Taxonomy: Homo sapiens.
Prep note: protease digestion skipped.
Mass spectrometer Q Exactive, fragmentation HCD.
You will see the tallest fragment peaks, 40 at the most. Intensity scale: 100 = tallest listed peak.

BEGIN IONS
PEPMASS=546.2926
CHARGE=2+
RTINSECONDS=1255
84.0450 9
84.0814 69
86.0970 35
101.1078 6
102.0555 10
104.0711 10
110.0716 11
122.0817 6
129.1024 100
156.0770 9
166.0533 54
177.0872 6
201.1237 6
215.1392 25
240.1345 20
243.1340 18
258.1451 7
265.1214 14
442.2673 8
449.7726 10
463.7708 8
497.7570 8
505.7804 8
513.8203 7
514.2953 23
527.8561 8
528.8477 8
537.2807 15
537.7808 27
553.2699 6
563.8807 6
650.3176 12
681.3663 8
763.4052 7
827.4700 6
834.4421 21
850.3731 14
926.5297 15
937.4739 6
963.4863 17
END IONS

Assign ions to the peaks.
- immonium E-H2O, 84.0450
- immonium K-NH3, 84.0814
- immonium L/I, 86.0970
- a1, 101.1078
- immonium E, 102.0555
- y1, 166.0533
- y2-CH4SO, 201.1237
- b2-H2O, 240.1345
- b2, 258.1451
- y2, 265.1214
- b4, 442.2673
- b8^2+, 463.7708
- p-CH4SO^2+, 514.2953
- p-H2O^2+, 537.2807
- p-NH3^2+, 537.7808
- y5, 650.3176
- y6, 763.4052
- b7, 827.4700
- y7, 834.4421
- b8, 926.5297
- y8, 963.4863

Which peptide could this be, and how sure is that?
* KEALKQEVM(ox)	99%

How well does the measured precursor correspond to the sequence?
The deviation from the calculated m/z of 546.2919 is +1.3 ppm.

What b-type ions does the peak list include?
b2, b4, b7 and b8.

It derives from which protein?
Ninein (NIN, Q8N4C6), residues 1796 to 1804.

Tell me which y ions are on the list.
y1, y2, y5, y6, y7 and y8.